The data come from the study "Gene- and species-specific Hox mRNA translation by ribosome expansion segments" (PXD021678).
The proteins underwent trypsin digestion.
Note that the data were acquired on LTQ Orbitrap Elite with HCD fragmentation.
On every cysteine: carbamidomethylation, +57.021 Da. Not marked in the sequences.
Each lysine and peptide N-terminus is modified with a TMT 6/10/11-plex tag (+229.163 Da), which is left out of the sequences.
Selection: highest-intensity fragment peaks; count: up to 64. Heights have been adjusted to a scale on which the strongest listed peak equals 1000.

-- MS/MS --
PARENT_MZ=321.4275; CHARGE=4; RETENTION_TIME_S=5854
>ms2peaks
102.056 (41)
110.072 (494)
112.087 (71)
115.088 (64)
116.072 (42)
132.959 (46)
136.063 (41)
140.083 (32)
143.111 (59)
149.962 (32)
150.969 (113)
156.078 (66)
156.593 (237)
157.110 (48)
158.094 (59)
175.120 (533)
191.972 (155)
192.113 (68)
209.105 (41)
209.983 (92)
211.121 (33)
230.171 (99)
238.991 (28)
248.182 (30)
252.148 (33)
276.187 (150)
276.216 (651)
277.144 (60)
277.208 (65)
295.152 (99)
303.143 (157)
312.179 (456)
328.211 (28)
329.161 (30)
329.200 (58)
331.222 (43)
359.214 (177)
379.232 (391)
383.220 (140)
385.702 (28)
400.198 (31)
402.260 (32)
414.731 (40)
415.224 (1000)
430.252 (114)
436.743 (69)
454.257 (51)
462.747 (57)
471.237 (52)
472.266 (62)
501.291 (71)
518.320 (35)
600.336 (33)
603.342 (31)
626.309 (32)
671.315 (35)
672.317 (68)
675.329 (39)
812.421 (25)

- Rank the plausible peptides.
  EAARGDAAHR
Est. probability: 99%

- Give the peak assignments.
  102.056 is Imm-E, 110.072 is Imm-H, 112.087 is Imm-R-NH3, 156.593 is y2^2, 157.110 is y1-H2O, 158.094 is y1-NH3, 175.120 is y1, 192.113 is y3^2, 209.105 is internal AH, 230.171 is tag ion, 295.152 is y2-NH3, 312.179 is y2, 329.161 is internal RGD, 329.200 is b4^2, 331.222 is a1, 359.214 is b1, 383.220 is y3, 400.198 is internal ARGD, 402.260 is a2, 415.224 is b6^2, 430.252 is b2, 454.257 is y4, 462.747 is y9^2, 501.291 is b3, 626.309 is y6, 812.421 is b6-NH3